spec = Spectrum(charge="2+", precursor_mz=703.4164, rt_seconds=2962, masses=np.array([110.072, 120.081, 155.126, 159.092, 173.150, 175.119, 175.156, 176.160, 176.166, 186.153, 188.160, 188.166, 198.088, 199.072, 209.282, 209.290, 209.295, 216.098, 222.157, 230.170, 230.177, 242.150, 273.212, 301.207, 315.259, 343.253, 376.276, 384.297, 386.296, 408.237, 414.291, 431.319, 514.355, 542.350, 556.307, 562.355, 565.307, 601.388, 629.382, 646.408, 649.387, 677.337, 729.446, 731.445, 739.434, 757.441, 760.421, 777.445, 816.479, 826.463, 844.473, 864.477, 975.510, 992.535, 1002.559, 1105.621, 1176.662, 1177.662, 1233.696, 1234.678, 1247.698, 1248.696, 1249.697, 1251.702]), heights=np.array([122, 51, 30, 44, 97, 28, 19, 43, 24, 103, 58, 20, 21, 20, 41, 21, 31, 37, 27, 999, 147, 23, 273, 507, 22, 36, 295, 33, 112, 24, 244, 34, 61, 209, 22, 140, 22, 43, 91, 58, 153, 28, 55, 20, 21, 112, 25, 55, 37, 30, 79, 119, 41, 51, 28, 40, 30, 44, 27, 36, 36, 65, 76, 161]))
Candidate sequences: {"(tmt)-ALQSQSWK(tmt)": "99%"}
Precursor mass error: +3.7 ppm; Backbone bonds with an ion: 7 of 7; Source protein: Proteasome adapter and scaffold protein ECM29 (ECPAS, Q5VYK3); Neutral mass: 1404.818 Da; Residues whose order the peaks leave open: none
Fragment annotation: 376.276 is y1 +K(tmt), 562.355 is y2 +W, 649.387 is y3 +S, 777.445 is y4 +Q, 864.477 is y5 +S, 992.535 is y6 +Q, 1105.621 is y7 +L, 301.207 is b1 +(tmt)-A, 414.291 is b2 +L, 542.350 is b3 +Q, 629.382 is b4 +S, 757.441 is b5 +Q, 844.473 is b6 +S, 760.421 is y4-NH3, 975.510 is y6-NH3, 739.434 is b5-H2O, 826.463 is b6-H2O, 273.212 is a1, 386.296 is a2, 514.355 is a3, 601.388 is a4, 729.446 is a5, 816.479 is a6, 198.088 is int QS-H2O, 216.098 is int QS, 242.150 is int LQ, 159.092 is W immonium, 230.170 is intact tag

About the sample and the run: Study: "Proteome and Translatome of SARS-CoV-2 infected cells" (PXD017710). The specimen is from Homo sapiens. Protease for the digest: trypsin. Fragment spectra were generated by HCD and measured on Q Exactive HF.